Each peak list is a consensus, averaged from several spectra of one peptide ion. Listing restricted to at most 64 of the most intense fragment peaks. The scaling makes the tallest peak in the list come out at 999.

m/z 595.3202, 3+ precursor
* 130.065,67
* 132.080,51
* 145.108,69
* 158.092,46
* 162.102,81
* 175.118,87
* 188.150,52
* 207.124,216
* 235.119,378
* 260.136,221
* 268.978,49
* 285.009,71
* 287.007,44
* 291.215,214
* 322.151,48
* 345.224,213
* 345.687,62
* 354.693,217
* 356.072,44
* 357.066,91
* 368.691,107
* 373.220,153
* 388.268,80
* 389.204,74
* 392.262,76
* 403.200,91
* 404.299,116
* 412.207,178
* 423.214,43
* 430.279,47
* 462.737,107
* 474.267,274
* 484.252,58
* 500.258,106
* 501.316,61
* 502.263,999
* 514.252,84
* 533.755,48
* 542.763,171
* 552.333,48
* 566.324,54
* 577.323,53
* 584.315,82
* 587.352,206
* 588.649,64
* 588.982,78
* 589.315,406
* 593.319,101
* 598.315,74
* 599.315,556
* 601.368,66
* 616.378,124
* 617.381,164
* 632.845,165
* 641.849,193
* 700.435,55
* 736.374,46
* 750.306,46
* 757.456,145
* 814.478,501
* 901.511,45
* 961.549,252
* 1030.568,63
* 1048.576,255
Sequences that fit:
#1 [+144.1021]-DLEPHSFGGLLEGIR - 99%
Chemical formula: C77[13C]3H126N21[15N]O24
Calculated mass: 1782.9386 Da
Peak assignments: 175.118 [y1]; 345.224 [y3]; 474.267 [y4]; 587.352 [y5]; 700.435 [y6]; 757.456 [y7]; 814.478 [y8]; 961.549 [y9]; 1048.576 [y10]; 593.319 [y11 2+]; 641.849 [y12 2+]; 260.136 [b1]; 373.220 [b2]; 502.263 [b3]; 599.315 [b4]; 736.374 [b5]; 368.691 [b5 2+]; 412.207 [b6 2+]; 514.252 [b8 2+]; 542.763 [b9 2+]; 158.092 [y1-NH3]; 1030.568 [y10-H2O]; 584.315 [y11-H2O 2+]; 632.845 [y12-H2O 2+]; 484.252 [b3-H2O]; 403.200 [b6-H2O 2+]; 533.755 [b9-H2O 2+]; 589.315 [precursor-H2O 3+]; 207.124 [int PH-CO]; 235.119 [int PH]; 322.151 [int PHS]; 145.108 [intact tag]

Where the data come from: The sample is from Plasmodium falciparum. Dissociation method: HCD.